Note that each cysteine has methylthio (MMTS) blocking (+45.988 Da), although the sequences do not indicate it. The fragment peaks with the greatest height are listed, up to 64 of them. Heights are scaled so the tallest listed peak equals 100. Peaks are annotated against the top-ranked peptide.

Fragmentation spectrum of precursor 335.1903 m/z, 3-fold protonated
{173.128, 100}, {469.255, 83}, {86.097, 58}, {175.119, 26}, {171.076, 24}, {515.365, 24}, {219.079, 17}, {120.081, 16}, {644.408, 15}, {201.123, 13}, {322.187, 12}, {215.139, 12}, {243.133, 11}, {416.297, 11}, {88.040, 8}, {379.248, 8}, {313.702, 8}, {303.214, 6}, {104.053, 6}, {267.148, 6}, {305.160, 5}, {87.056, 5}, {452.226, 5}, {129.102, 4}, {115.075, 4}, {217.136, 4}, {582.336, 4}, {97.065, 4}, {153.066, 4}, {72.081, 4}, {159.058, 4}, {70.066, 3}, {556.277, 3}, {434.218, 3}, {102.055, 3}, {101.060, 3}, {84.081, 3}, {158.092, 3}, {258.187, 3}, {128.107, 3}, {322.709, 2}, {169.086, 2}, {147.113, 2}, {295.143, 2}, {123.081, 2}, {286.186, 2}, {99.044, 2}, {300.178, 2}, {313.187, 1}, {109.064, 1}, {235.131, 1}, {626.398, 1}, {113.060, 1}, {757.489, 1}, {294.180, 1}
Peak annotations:
175.119	y1 +R
303.214	y2 +K
416.297	y3 +L
515.365	y4 +V
258.187	y4++
644.408	y5 +E
322.709	y5++
757.489	y6 +L
379.248	y6++
158.092	y1-NH3
286.186	y2-NH3
626.398	y5-H2O
313.702	y5-H2O++
88.040	a1
219.079	a2
72.081	Imm-V
84.081	Imm-K-NH3
86.097	Imm-L/I
102.055	Imm-E
104.053	Imm-M
Putative IDs: {"DMLEVLKR": "99%"}
Elemental formula: C43H78N12O13S; Monoisotopic mass: 1002.5532 Da; Share of listed intensity explained: 37%; Backbone bonds with an ion: 6 of 7; From protein: PAB1-binding protein 1 (PBP1, P53297); Location: 403-410; Precursor neutral mass: 1002.549 Da; Residues the ladder does not order: D1-M2

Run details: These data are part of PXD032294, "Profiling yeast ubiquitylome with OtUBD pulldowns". The sample derives from Saccharomyces cerevisiae. Recorded for this sample: material: whole cell lysate, affinity pulldown eluate; medium: YPD; time: mid-exponential phase. Digestion: trypsin. Note that the instrument was Q Exactive.